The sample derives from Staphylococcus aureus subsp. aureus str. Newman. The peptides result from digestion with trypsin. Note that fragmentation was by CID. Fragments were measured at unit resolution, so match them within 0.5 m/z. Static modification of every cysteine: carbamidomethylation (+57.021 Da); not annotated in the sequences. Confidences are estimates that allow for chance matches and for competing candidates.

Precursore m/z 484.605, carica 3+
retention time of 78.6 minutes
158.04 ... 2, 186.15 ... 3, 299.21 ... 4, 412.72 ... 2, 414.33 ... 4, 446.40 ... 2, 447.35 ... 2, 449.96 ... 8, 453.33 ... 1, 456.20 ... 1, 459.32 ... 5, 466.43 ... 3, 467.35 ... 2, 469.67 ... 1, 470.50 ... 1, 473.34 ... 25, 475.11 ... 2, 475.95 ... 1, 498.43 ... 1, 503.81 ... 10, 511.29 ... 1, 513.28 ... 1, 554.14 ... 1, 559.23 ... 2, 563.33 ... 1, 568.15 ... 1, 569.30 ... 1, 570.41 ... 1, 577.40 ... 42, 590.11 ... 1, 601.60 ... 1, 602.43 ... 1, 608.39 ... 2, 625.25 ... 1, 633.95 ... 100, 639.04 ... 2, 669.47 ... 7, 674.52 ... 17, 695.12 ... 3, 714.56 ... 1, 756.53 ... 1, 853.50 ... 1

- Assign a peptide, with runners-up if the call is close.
  - NALFLHNEVPGIK (near certain)

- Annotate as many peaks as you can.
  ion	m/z
b2	186.15
y4	414.33
y8(2+)	447.35
y9(2+)	503.81
y10(2+)	577.40
y11(2+)	633.95
y12(2+)	669.47

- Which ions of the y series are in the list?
  y4, y8, y9, y10, y11 and y12.

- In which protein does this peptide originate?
  5-methyltetrahydrofolate-homocysteine methyltransferase (metH, A0A0H3KAS5), residues 530 to 542.

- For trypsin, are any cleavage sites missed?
  It has none.

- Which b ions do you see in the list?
  b2.